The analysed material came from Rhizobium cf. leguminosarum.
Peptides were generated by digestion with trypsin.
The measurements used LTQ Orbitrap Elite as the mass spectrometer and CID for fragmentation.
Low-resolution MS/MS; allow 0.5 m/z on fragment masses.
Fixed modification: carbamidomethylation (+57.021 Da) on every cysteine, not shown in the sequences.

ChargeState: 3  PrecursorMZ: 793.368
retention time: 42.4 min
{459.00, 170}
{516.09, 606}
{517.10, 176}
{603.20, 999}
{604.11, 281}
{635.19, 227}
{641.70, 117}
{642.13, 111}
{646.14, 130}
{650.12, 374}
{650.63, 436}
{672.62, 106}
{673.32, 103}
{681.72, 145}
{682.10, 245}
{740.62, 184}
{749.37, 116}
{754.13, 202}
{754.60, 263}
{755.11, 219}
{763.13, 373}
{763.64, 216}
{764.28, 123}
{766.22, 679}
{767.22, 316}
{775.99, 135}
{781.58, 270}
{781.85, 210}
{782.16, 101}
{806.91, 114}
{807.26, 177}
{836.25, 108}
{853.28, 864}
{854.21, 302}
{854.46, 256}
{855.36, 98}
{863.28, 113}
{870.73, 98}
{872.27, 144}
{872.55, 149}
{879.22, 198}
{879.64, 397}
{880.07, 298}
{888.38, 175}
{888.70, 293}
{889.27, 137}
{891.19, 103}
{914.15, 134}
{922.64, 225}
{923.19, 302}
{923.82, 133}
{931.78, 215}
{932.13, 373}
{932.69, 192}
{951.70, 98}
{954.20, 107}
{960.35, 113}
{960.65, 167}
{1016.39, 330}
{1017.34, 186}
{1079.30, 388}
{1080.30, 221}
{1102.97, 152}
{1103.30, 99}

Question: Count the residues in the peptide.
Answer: 21 residues in total.

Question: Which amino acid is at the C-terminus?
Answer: R = arginine.

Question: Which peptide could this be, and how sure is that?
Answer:
1. KLETYSQNDPDAYSYSGGLNR (confident, 99%)

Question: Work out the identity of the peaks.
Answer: [(459.00, "y4"), (516.09, "y5"), (603.20, "y6"), (766.22, "y7"), (853.28, "y8"), (1016.39, "y9"), (650.63, "y12^2"), (872.27, "y16^2"), (635.19, "b5"), (1079.30, "b9"), (646.14, "b11^2"), (681.72, "b12^2"), (763.13, "b13^2"), (806.91, "b14^2"), (888.38, "b15^2"), (932.13, "b16^2"), (960.35, "b17^2"), (836.25, "y8-17"), (517.10, "y5 isotope"), (604.11, "y6 isotope"), (767.22, "y7 isotope"), (854.21, "y8 isotope"), (1017.34, "y9 isotope"), (1080.30, "b9 isotope")]

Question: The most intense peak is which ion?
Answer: Ion y6 is the peak at m/z 603.20: the last 6 residues (SGGLNR), charge 1+.

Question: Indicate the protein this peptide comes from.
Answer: PrkA family serine protein kinase (A4A59_05830, A0A154I7Q3, Rhizobium leguminosarum), residues 236 to 256 (not unique: other genes encoding it, 8).

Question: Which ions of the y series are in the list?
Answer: y4, y5, y6, y7, y8, y9, y12 and y16.